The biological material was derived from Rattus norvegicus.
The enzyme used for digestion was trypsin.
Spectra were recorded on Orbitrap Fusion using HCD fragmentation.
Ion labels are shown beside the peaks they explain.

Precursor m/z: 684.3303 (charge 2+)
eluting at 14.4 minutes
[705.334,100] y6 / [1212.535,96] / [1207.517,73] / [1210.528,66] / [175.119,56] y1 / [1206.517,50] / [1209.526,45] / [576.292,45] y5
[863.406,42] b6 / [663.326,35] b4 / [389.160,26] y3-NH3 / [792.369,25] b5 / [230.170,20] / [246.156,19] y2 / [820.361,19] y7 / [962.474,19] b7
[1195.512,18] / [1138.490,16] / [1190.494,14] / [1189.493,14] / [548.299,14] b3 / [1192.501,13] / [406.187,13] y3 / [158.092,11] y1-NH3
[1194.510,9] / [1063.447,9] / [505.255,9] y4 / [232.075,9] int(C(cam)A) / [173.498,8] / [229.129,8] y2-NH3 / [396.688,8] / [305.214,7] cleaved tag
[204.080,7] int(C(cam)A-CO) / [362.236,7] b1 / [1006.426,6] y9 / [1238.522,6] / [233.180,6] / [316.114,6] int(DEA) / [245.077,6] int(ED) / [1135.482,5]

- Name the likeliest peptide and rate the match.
  (tmtpro)-GGEDEAVC(cam)AR, firm, 99%

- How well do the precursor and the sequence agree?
  The computed m/z is 684.3309; the error is therefore -0.8 ppm.